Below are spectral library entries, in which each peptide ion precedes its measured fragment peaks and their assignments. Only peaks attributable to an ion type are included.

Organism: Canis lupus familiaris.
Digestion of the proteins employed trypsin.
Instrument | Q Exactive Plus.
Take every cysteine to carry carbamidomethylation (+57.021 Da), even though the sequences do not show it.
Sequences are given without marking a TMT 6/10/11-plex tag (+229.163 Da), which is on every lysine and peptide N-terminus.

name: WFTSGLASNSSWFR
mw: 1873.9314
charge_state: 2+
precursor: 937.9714
peaks:
  112.087: 4  # immonium R-NH3
  120.081: 44  # immonium F
  158.092: 7  # y1-NH3
  159.091: 21  # immonium W
  175.119: 31  # y1
  230.170: 100  # tag ion
  305.161: 8  # y2-NH3
  322.189: 3  # y2
  388.255: 16  # a1
  416.249: 29  # b1
  491.244: 2  # y3-NH3
  508.267: 2  # y3
  535.322: 4  # a2
  563.319: 11  # b2
  664.366: 6  # b3
  682.329: 4  # y5
  751.397: 5  # b4
  779.354: 3  # y6-NH3
  808.418: 9  # b5
  883.406: 4  # y7
  893.507: 3  # a6
  921.507: 10  # b6
  928.968: 8  # p-H2O++
  954.441: 5  # y8
  992.553: 6  # b7
  1079.569: 3  # b8
  1124.545: 6  # y10
  1193.627: 3  # b9
  1211.577: 7  # y11
  1280.633: 3  # b10
  1312.629: 14  # y12
  1367.681: 2  # b11
  1459.698: 14  # y13
Posterior probability: 0.99

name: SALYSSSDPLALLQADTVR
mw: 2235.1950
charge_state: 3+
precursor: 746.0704
peaks:
  101.071: 16  # immonium Q
  136.076: 89  # immonium Y
  147.077: 7  # int(SS-CO)
  157.061: 18  # int(SS-H2O)
  157.133: 10  # int(AL-CO)
  158.092: 15  # y1-NH3
  173.129: 9  # int(TV-CO)
  175.072: 16  # int(SS)
  175.119: 66  # y1
  183.149: 70  # int(PL-CO)
  185.092: 10  # int(DP-CO)
  185.128: 10  # int(AL)
  187.070: 6  # int(AD)
  199.180: 7  # int(LL-CO)
  201.123: 6  # int(TV)
  203.066: 6  # int(SD)
  211.144: 50  # int(PL)
  213.087: 7  # int(DP)
  227.175: 6  # int(LL)
  230.170: 84  # tag ion
  242.149: 11  # int(LQ)
  274.187: 13  # y2
  282.181: 41  # int(PLA)
  317.202: 16  # b1
  326.170: 7  # int(DPL)
  360.242: 8  # a2
  375.234: 47  # y3
  388.238: 39  # b2
  395.264: 8  # int(PLAL)
  401.720: 10  # y7++
  473.328: 22  # a3
  490.261: 15  # y4
  501.323: 82  # b3
  561.299: 31  # y5
  664.386: 60  # b4
  671.342: 7  # y6-H2O
  672.329: 14  # y6-NH3
  689.358: 71  # y6
  723.425: 6  # a5
  733.407: 15  # b5-H2O
  751.422: 30  # b5
  802.442: 82  # y7
  838.443: 12  # b6
  915.524: 52  # y8
  986.560: 58  # y9
  1022.499: 18  # b8-H2O
  1040.509: 100  # b8
  1196.703: 30  # y11
Posterior probability: 0.99

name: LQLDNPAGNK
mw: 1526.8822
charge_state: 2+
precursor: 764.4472
peaks:
  101.071: 2  # immonium Q
  230.170: 100  # tag ion
  315.259: 18  # a1
  340.161: 2  # int(NPAG)
  343.254: 29  # b1
  376.275: 20  # y1
  443.318: 5  # a2
  471.312: 26  # b2
  490.316: 6  # y2
  547.339: 14  # y3
  556.401: 4  # a3
  584.396: 7  # b3
  618.379: 5  # y4
  699.422: 37  # b4
  715.429: 31  # y5
  755.445: 5  # p-H2O++
  755.936: 15  # p-NH3++
  785.471: 3  # a5
  796.439: 2  # b5-NH3
  813.464: 20  # b5
  829.471: 21  # y6
  927.471: 1  # y7-NH3
  944.498: 8  # y7
  953.555: 2  # a7
  981.552: 4  # b7
  1038.579: 3  # b8
  1039.569: 2  # y8-H2O
  1057.584: 6  # y8
  1152.615: 2  # b9
  1153.610: 3  # b9 iso1
  1167.626: 1  # y9-H2O
  1168.613: 3  # y9-NH3
  1185.642: 6  # y9
Posterior probability: 0.99

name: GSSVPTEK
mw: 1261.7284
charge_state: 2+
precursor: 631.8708
peaks:
  102.055: 22  # immonium E
  230.170: 100  # tag ion
  259.197: 3  # a1
  287.191: 5  # b1
  346.230: 3  # a2
  374.221: 6  # b2
  376.276: 33  # y1
  433.259: 5  # a3
  443.246: 3  # b3-H2O
  461.254: 26  # b3
  487.310: 5  # y2-H2O
  505.322: 6  # y2
  542.316: 3  # b4-H2O
  560.322: 27  # b4
  588.355: 8  # y3-H2O
  622.865: 4  # p-H2O++
  703.419: 42  # y4
  887.463: 4  # b7
  976.547: 3  # y7
Posterior probability: 0.99

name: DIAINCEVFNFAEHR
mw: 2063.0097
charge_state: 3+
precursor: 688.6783
peaks:
  102.055: 27  # immonium E
  110.072: 81  # immonium H
  112.087: 7  # immonium R-NH3
  120.081: 100  # immonium F
  133.043: 47  # immonium C(cam)
  158.092: 10  # y1-NH3
  175.119: 60  # y1
  228.134: 11  # int(IN)
  230.170: 97  # tag ion
  262.119: 15  # int(FN)
  275.081: 6  # int(NC)
  290.080: 13  # int(CE)
  295.149: 11  # y2-NH3
  312.178: 36  # y2
  345.197: 15  # b1
  404.121: 6  # int(NCE)
  430.285: 15  # a2
  441.219: 7  # y3
  458.280: 26  # b2
  501.322: 6  # a3
  512.254: 18  # y4
  529.318: 99  # b3
  614.404: 10  # a4
  642.402: 62  # b4
  659.325: 18  # y5
  728.446: 6  # a5
  756.449: 37  # b5
  773.363: 34  # y6
  903.407: 9  # y7-NH3
  916.471: 11  # b6
  920.434: 54  # y7
  1019.506: 26  # y8
  1045.519: 27  # b7
  1148.540: 6  # y9
Posterior probability: 0.99

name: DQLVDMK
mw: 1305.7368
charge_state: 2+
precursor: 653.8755
peaks:
  101.071: 4  # immonium Q
  230.170: 100  # tag ion
  345.197: 24  # b1
  376.276: 41  # y1
  445.257: 8  # a2
  473.256: 18  # b2
  507.316: 33  # y2
  558.344: 7  # a3
  586.340: 17  # b3
  622.342: 12  # y3
  645.365: 5  # p-NH3++
  657.417: 3  # a4
  685.410: 10  # b4
  721.411: 10  # y4
  800.434: 29  # b5
  834.492: 4  # y5
  931.476: 4  # b6
  945.527: 3  # y6-NH3
  962.545: 5  # y6
Posterior probability: 0.99